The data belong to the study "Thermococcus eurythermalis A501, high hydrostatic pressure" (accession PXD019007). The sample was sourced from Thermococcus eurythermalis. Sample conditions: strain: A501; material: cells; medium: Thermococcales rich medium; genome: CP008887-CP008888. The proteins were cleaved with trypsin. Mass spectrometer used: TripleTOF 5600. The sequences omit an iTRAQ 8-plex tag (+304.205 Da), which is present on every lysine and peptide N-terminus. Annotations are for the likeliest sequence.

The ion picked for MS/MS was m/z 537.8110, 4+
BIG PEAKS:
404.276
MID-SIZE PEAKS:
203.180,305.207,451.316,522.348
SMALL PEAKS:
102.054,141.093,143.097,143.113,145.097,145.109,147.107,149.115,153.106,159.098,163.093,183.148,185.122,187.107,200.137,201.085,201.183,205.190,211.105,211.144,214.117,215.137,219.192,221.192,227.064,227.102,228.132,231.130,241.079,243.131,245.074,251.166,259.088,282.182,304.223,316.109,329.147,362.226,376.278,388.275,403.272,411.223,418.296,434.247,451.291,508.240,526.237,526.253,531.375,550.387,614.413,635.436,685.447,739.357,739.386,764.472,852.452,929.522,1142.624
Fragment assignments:
  102.054 Imm-E
  305.207 tag ion
  316.109 internal-AED
  376.278 a1
  404.276 b1
  411.223 internal-PLAE
  451.316 y1
  522.348 y2
  614.413 b3
  635.436 y3
  685.447 b4
  764.472 y4
  929.522 b6
  1142.624 b8
Peptide: VPLAEDVNLEELAK (very strong, 99%)
Modified residues: only the fixed ones
Chemical formula: C82[13C]14H162N22[15N]2O30
Calculated monoisotopic mass: 2147.2299 Da
Precursor error: -7.0 ppm
Backbone bonds with an ion: 9 of 13
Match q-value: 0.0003
Protein: ATPase AAA (TEU_11275, A0A097QWM7)
Residues: 701-714
Observed mass: 2147.215 Da
Order not shown by the fragments: P2-L3, E5-D6, V7-N8, L9-E10